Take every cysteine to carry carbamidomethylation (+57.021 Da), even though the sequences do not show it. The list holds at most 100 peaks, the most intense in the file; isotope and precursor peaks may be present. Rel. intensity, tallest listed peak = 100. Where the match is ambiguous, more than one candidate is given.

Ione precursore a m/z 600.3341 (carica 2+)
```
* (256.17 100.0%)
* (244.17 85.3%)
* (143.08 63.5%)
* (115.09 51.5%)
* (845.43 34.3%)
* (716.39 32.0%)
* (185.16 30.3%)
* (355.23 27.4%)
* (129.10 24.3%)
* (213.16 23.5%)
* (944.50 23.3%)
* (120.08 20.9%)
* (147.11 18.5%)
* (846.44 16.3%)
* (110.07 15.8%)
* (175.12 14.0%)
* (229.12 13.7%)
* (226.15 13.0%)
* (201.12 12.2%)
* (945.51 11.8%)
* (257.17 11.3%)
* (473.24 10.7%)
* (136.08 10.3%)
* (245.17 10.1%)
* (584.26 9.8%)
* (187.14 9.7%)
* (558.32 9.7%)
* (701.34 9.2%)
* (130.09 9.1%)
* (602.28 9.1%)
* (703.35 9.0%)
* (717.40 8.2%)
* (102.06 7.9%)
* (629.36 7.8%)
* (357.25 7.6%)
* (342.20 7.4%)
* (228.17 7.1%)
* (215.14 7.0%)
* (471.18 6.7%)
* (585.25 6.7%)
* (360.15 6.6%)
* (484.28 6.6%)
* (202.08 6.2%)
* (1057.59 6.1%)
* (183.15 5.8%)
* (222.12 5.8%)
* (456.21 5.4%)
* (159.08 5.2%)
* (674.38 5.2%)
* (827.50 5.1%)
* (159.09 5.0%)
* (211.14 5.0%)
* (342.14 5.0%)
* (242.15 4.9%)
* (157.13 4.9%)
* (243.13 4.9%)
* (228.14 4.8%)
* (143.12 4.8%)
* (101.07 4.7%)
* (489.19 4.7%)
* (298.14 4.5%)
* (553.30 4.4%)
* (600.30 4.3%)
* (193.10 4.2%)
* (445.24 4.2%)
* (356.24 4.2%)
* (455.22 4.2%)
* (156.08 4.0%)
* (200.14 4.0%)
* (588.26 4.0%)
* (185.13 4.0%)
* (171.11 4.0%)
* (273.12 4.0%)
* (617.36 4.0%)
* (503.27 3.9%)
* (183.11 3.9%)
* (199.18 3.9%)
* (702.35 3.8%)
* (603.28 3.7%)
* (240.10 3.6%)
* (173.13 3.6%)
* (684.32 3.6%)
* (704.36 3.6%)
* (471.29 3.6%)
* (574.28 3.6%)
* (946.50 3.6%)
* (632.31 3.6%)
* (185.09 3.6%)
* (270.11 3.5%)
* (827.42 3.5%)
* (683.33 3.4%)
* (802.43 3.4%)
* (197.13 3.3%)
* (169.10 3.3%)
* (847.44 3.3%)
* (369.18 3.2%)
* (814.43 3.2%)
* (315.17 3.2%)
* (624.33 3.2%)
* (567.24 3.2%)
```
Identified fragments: 102.06 imm E; 115.09 a_1; 129.10 y_1-H2O; 130.09 y_1-NH3; 143.08 b_1; 147.11 y_1; 183.15 int. IP-CO; 185.16 int. IV-CO; 200.14 int. NI-CO; 201.12 int. VE-CO; 202.08 int. SN; 211.14 int. IP; 213.16 int. IV; 226.15 y_2-H2O; 228.14 int. NI; 228.17 a_2; 229.12 int. VE; 244.17 y_2; 245.17 y_2 iso1; 256.17 b_2; 257.17 b_2 iso1; 273.12 int. ASN; 315.17 int. SNI; 342.20 int. IVE; 355.23 b_3; 356.24 b_3 iso1; 357.25 y_3; 360.15 int. SASN; 471.29 y_4; 484.28 b_4; 553.30 b_5-H2O; 558.32 y_5; 624.33 b_6-H2O; 629.36 y_6; 716.39 y_7; 717.40 y_7 iso1; 827.42 y_8-H2O; 845.43 y_8; 846.44 y_8 iso1; 847.44 y_8 iso2; 944.50 y_9; 945.51 y_9 iso1; 946.50 y_9 iso2; 1057.59 y_10
Sequence: [Carbamyl]-VIVESASNIPK
Probability correct: 99%
Alternative assignments: none close
Formula: C52H90N14O18
Theoretical neutral mass: 1198.6558 Da
Error: -1.8 ppm
Matched intensity: 70%
Cleavages seen: 10 of 10
Protein: Myoferlin (MYOF, Q9NZM1)
Protein positions: 4-14

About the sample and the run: The sample is from Homo sapiens. Recorded for this sample: run type: fraction series; strain: MHCC97H; material: cells; health: hepatocellular carcinoma; method: Q Exactive, data-dependent LC-MS/MS. Precursor fragmentation: HCD.